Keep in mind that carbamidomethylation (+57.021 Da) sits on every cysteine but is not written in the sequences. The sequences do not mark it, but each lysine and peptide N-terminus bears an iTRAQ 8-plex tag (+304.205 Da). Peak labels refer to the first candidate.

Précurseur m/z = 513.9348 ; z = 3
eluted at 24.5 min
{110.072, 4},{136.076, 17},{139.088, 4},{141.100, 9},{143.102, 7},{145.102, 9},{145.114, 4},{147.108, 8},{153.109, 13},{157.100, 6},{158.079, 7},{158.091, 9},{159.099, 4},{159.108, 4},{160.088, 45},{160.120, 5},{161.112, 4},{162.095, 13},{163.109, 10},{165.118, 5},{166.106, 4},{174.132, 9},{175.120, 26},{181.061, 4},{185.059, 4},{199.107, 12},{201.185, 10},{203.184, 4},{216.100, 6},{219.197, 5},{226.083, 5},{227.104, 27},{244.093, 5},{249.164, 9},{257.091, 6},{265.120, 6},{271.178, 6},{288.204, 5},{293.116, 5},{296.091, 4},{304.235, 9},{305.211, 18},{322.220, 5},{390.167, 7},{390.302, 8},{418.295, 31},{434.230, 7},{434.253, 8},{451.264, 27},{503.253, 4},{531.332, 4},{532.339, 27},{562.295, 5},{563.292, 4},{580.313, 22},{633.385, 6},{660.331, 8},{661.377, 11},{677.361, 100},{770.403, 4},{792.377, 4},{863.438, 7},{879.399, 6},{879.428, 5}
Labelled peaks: 175.120 is y1 | 288.204 is y2 | 451.264 is y3 | 580.313 is y4 | 677.361 is y5 | 792.377 is y6 | 879.428 is y7 | 418.295 is b1 | 532.339 is b2 | 661.377 is b3 | 863.438 is b5 | 158.091 is y1-17 | 271.178 is y2-17 | 562.295 is y4-18 | 563.292 is y4-17 | 660.331 is y5-17 | 390.302 is a1 | 633.385 is a3 | 770.403 is prec^2 | 199.107 is internal-PE-28 | 226.083 is internal-NE-18 | 227.104 is internal-PE | 244.093 is internal-NE | 265.120 is internal-EY-28 | 293.116 is internal-EY | 390.167 is internal-PEY | 503.253 is internal-PEYL | 136.076 is imm Y | 305.211 is cleaved tag
Rank 1: INESDPEYLR (99%)
Precursor error: -3.7 ppm; Share of listed intensity explained: 61%; Bonds covered: 9 of 9; Protein match: Gamma-adducin (Add3, Q9QYB5); Location: 28-37

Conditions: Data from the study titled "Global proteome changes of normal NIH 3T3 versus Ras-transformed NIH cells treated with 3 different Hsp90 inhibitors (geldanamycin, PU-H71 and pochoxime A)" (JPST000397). The sample under study is from Mus musculus. Experimental condition: material: cultured fibroblast cells; time: 24 h treatment; medium: DMEM with 10% fetal bovine serum; mixed in run: normal NIH-3T3 and Ras-transformed NIH-3T3 cells treated with vehicle (DMSO), geldanamycin, PU-H71 or pochoxime A. The sample was digested using trypsin. Data acquired on TripleTOF 5600.